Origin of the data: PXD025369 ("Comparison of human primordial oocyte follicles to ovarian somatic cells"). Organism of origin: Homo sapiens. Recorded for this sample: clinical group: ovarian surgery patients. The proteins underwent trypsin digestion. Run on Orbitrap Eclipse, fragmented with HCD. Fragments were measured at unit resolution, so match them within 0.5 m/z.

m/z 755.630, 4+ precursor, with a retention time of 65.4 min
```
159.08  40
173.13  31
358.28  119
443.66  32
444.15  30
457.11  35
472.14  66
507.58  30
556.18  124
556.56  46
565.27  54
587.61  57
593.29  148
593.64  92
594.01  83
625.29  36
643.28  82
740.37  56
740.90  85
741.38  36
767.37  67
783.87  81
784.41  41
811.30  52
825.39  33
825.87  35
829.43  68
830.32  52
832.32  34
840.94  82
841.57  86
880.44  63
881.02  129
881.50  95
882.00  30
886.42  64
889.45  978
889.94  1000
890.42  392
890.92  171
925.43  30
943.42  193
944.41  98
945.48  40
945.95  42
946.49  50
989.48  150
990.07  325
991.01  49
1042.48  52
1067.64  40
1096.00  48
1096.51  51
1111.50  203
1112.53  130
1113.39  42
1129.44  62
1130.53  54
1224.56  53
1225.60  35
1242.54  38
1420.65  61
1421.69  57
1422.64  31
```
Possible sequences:
1. HTAM[Oxidation]VSWGGVSIPNSPFRVNVGAGSHPNK (confidence 99%)
Formula: C132H203N41O39S | Calculated monoisotopic mass: 3018.4883 Da | Bonds covered: 14 of 28 | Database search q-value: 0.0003 | Protein: Filamin-A (FLNA, P21333) | Protein positions: 743-771 | Measured neutral mass: 3018.491 Da | Order not shown by the fragments: H1-M4, P16-V21, G22-H26, P27-K29
Labelled peaks: imm(W) = 159.08 | y3 = 358.28 | b8^2 = 443.66 | b4 = 457.11 | b5 = 556.18 | y17^3 = 593.29 | b6-18 = 625.29 | b6 = 643.28 | y14^2 = 740.37 | y8 = 767.37 | y15^2 = 783.87 | b7 = 829.43 | y16^2 = 840.94 | y17-18^2 = 880.44 | b8 = 886.42 | y17^2 = 889.94 | b9-18 = 925.43 | b9 = 943.42 | b9+i = 944.41 | y18^2 = 945.95 | y19^2 = 989.48 | b10 = 1042.48 | y21^2 = 1067.64 | y22^2 = 1096.00 | b11-18 = 1111.50 | b11-18+i = 1112.53 | b11 = 1129.44 | b11+i = 1130.53 | b12-18 = 1224.56 | b12-18+i = 1225.60 | b12 = 1242.54